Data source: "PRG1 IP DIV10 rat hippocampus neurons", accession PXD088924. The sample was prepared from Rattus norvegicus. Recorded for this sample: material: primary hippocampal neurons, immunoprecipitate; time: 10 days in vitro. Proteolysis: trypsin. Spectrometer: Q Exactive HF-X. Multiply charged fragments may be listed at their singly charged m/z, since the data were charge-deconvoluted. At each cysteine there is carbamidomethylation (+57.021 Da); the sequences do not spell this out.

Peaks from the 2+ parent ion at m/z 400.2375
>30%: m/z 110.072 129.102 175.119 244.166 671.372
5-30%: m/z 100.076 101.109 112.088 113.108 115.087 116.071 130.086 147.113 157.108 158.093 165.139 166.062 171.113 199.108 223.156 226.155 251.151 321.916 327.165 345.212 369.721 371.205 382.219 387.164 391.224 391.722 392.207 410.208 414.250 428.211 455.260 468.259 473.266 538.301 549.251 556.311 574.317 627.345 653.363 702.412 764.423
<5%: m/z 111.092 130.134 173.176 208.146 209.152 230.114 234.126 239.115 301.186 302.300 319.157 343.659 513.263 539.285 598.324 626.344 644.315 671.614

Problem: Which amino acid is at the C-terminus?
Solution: K = lysine.

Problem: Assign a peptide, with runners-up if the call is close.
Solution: KPTGATPK, probability 99%

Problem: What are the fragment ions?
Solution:
147.113  y1
244.166  y2
345.212  y3
473.266  y5
574.317  y6
671.372  y7
226.155  b2
455.260  b5
556.311  b6
653.363  b7
129.102  y1-H2O
130.086  y1-NH3
208.146  b2-H2O
538.301  b6-H2O
539.285  b6-NH3
101.109  a1
391.224  parent-H2O 2+
391.722  parent-NH3 2+
171.113  internal PT-CO
199.108  internal PT
230.114  internal TGA
327.165  internal PTGA
428.211  internal PTGAT

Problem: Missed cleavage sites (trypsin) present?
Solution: No.

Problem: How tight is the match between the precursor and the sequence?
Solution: Using the theoretical m/z of 400.2373, one obtains an error of +0.6 ppm.